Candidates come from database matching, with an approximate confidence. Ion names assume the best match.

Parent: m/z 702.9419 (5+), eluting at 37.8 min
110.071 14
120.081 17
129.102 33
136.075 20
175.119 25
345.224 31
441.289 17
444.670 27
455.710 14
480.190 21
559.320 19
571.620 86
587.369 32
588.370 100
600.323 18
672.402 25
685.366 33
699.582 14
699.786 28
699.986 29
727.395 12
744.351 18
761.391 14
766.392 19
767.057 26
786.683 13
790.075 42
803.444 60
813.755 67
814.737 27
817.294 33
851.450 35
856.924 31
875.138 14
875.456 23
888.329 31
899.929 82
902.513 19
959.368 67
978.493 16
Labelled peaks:
m/z 175.119: y1 +R
m/z 345.224: y3 +LG
m/z 559.320: y5 +VD
m/z 672.402: y6 +L
m/z 803.444: y7 +M
m/z 902.513: y8 +V
m/z 744.351: y13^2
m/z 856.924: y15^2 +PK
m/z 571.620: y15^3
m/z 978.493: y17^2 +KD
m/z 766.392: y20^3 +DLL
m/z 790.075: y21^3 +A
m/z 813.755: y22^3 +A
m/z 851.450: y23^3 +L
m/z 817.294: b7
m/z 888.329: b8 +A
m/z 444.670: b8^2
m/z 959.368: b9 +A
m/z 480.190: b9^2
m/z 899.929: b17^2
m/z 110.071: imm H
Candidate sequences:
1) GRDDEEDAALAADLLKDPKECSEHVMLVDLGR: probable
Monoisotopic mass: 3509.6766 Da; Mass error: -1.0 ppm; Explained intensity: 61%; Bonds covered: 15 of 31; Protein match: Anthranilate synthase (Amuc_1531, B2ULG5); Residues: 280-311; Taxon: Akkermansia muciniphila; Observed mass: 3509.673 Da; Residues the ladder does not order: G1-D7, D13-L15, K16-D17, P18-K19, E20-H24, V28-D29, L30-G31

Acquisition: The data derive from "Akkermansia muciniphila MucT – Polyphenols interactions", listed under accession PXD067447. Taxon: Akkermansia muciniphila ATCC BAA-835. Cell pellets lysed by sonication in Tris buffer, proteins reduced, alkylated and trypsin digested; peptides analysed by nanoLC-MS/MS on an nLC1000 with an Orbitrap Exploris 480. Conditions of this sample: strain: MucT (ATCC BAA-835); material: cells; medium: basal medium; treatment: vehicle control; time: 21 h. Protein cleavage by trypsin. The instrument was Orbitrap Exploris 480, and the fragmentation method was HCD.